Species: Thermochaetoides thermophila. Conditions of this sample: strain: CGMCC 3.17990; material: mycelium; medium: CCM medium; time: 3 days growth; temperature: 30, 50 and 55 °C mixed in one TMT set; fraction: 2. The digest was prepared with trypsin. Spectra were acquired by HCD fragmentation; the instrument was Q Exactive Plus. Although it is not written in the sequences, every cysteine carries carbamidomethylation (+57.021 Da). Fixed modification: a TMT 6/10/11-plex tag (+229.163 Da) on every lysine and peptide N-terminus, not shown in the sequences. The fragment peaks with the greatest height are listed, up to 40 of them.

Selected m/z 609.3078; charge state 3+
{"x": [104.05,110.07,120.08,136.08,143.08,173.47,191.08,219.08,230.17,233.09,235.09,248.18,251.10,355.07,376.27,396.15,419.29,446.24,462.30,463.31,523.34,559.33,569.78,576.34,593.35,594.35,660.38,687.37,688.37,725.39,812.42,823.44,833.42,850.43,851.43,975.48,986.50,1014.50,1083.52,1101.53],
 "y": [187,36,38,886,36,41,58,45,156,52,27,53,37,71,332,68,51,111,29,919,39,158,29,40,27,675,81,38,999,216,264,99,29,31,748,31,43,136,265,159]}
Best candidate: SELEYYSMMSK 0.99
Modified residues: only the fixed ones
Chemical formula: C75[13C]8H130N14[15N]2O25S2
Calculated monoisotopic mass: 1824.9044 Da
Matched intensity: 92%
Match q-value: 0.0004
Order not fixed by the main ion series: S1-E2
Annotated peaks: 104.05 -> imm. M, 136.08 -> imm. Y, 191.08 -> int(SM-28), 219.08 -> int(SM), 230.17 -> intact tag, 233.09 -> int(YS-18), 251.10 -> int(YS), 376.27 -> y1, 446.24 -> b2, 463.31 -> y2, 559.33 -> b3, 576.34 -> y3-18, 594.35 -> y3, 660.38 -> a4, 688.37 -> b4, 725.39 -> y4, 812.42 -> y5, 823.44 -> a5, 833.42 -> b5-18, 851.43 -> b5, 975.48 -> y6, 986.50 -> a6, 1014.50 -> b6, 1083.52 -> b7-18, 1101.53 -> b7